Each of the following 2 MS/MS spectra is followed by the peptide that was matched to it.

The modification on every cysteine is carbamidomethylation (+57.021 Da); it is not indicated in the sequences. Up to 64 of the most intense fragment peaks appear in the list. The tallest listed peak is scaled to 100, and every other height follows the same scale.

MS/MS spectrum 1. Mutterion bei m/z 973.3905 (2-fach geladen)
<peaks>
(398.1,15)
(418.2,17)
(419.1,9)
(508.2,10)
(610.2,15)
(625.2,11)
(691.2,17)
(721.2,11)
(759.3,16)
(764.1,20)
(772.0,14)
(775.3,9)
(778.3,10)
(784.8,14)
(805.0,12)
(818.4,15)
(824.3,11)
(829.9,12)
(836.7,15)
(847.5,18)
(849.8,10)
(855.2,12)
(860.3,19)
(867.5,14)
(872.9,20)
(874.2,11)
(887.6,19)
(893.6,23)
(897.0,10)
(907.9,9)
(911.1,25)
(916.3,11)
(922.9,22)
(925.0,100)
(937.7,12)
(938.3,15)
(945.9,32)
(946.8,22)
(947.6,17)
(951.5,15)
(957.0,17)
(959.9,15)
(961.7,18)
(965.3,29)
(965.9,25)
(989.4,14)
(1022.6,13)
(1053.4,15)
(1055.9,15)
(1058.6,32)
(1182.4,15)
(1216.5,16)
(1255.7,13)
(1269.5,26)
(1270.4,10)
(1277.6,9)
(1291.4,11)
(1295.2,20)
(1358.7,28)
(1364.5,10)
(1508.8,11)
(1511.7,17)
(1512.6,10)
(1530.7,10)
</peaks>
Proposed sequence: GVMM[Oxidation]ELSEDCSCIQDR (strong); GVM[Oxidation]MELSEDCSCIQDR (very weak)
Too few site-determining ions to place the modification firmly.
Mods: oxidation on M4; Calculated mass: 1944.7686 Da
Interpreted peaks for the leading candidate:
m/z 418.2: y3
m/z 691.2: y5
m/z 778.3: y6
m/z 938.3: y7
m/z 1053.4: y8
m/z 1182.4: y9
m/z 1269.5: y10
m/z 1511.7: y12
m/z 829.9: y13++
m/z 1270.4: y10 isotope
m/z 1512.6: y12 isotope

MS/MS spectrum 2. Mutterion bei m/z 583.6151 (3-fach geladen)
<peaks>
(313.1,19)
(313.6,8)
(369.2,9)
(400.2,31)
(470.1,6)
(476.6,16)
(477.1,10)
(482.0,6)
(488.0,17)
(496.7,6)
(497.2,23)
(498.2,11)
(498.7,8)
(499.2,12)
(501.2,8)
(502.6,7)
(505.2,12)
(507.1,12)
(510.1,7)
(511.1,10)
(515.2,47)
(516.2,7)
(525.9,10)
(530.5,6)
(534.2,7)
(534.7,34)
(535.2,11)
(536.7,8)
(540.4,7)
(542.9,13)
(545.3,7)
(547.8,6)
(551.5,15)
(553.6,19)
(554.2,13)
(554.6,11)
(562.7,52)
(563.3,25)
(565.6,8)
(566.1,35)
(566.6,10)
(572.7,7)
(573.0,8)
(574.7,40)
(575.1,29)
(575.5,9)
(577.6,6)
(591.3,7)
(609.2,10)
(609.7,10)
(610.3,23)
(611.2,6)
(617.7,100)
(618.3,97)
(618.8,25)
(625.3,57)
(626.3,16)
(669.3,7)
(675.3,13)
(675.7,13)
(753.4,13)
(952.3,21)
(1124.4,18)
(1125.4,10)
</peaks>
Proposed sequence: EEQQPQQQQPQPQR (strong)
Mods: none; Calculated mass: 1747.8238 Da
Interpreted peaks:
m/z 400.2: y3
m/z 625.3: y5
m/z 313.1: y5++
m/z 753.4: y6
m/z 505.2: y8++
m/z 617.7: y10++
m/z 515.2: b4
m/z 499.2: b8++
m/z 1124.4: b9
m/z 562.7: b9++
m/z 675.7: b11++
m/z 369.2: b3-H2O
m/z 497.2: b4-H2O
m/z 577.6: precursor-H2O+++
m/z 516.2: b4 isotope
m/z 626.3: y5 isotope
m/z 1125.4: b9 isotope

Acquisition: The sample was prepared from Mus musculus. Protein cleavage by trypsin. Fragmentation: CID; instrument: Orbitrap Eclipse. Low-resolution MS/MS; allow 0.5 m/z on fragment masses.